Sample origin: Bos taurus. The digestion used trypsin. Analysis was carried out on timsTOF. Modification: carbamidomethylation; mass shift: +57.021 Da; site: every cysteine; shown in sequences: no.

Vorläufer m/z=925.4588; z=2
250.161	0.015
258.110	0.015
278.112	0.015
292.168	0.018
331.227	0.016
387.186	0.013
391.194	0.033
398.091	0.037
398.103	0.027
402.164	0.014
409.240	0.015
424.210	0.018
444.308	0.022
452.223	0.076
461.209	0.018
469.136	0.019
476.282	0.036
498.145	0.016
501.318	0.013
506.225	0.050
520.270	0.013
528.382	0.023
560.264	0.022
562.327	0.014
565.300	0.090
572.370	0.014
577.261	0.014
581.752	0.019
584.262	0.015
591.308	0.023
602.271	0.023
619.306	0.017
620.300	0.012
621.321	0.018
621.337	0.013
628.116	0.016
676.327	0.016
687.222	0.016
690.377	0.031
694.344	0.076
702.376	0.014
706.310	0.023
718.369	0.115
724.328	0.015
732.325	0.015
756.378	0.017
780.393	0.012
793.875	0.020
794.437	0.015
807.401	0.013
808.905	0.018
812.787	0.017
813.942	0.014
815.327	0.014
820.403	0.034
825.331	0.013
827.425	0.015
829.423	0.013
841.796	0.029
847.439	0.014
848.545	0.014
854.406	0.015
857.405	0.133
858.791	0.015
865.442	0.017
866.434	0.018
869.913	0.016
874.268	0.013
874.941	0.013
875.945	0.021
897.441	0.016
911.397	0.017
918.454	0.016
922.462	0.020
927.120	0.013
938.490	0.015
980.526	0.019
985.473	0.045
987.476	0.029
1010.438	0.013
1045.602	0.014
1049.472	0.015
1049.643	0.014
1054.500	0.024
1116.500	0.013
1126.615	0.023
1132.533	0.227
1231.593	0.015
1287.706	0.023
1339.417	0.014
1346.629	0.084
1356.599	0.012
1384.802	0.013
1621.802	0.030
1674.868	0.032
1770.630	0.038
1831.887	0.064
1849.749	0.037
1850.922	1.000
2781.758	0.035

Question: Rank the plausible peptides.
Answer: LYNLDVFQYELYNR
Certainty: firm, 99%

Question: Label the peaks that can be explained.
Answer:
452.223	y3
565.300	y4
694.344	y5
857.405	y6
985.473	y7
1132.533	y8
1231.593	y9
1346.629	y10
391.194	b3
619.306	b5
718.369	b6
865.442	b7
676.327	y5-H2O
602.271	b5-NH3
847.439	b7-H2O
591.308	a5
690.377	a6

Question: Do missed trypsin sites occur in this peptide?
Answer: No missed sites.

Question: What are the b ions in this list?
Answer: b3, b5, b6 and b7.